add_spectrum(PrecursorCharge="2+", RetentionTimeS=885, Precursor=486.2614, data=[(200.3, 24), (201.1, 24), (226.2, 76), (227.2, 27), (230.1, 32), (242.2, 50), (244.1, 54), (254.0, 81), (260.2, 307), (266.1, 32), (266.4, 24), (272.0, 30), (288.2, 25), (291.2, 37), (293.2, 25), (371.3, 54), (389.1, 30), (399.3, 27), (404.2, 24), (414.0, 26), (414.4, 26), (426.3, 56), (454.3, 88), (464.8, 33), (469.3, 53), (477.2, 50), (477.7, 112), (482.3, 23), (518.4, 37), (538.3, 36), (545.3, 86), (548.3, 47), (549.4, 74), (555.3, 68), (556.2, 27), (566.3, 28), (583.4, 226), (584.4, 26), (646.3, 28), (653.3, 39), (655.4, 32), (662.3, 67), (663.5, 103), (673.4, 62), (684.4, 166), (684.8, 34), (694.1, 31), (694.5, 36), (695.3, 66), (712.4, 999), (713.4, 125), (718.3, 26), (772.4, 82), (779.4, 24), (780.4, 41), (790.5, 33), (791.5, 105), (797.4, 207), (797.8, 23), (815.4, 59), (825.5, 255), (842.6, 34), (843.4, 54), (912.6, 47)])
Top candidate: RPAEEELK, 99%
Modifications: none
Monoisotopic mass: 970.5084 Da
Explained intensity: 61%
Protein's organism: Homo sapiens
Order not shown by the fragments: A3-E4
Identified fragments: a2+ (226.2), y2-H2O+ (242.2), b2+ (254.0), y2+ (260.2), y3-H2O+ (371.3), a4+ (426.3), b4+ (454.3), y4+ (518.4), a5+ (555.3), b5-NH3+ (566.3), b5+ (583.4), b5+ M+1 (584.4), a6+ (684.4), b6-NH3+ (695.3), b6+ (712.4), b6+ M+1 (713.4), y6+ (718.3), y7-H2O+ (797.4), y7+ (815.4), b7+ (825.5)

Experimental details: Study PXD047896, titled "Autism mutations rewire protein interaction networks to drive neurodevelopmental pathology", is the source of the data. The sample is from Homo sapiens. Recorded for this sample: method: Orbitrap Fusion Lumos, label-free. The proteins underwent trypsin digestion. Ion dissociation was performed by HCD. Expect fragment mass errors of up to 0.5 m/z.